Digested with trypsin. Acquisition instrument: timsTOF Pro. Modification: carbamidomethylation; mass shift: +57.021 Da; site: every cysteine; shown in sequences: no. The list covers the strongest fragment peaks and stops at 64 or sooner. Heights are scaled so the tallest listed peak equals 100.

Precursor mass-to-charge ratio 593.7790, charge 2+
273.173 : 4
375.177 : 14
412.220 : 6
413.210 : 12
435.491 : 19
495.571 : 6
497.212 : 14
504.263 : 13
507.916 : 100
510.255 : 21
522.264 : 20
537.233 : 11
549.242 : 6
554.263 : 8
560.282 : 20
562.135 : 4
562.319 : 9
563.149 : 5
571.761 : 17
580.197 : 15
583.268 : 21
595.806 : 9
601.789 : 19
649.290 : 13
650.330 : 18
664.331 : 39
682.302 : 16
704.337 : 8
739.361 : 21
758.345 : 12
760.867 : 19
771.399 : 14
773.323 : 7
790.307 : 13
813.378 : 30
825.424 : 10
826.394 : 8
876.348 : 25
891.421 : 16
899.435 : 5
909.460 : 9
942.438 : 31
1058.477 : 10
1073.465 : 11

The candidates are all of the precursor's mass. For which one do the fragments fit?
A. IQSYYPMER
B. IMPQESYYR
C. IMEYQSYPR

Which one? C, IMEYQSYPR. Totals of matched b and y ions: 2 for A, 3 for B and 6 for C.

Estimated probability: 0.99
Peak identities: 522.264 (y4) | 650.330 (y5) | 813.378 (y6) | 942.438 (y7) | 1073.465 (y8) | 537.233 (b4) | 504.263 (y4-H2O)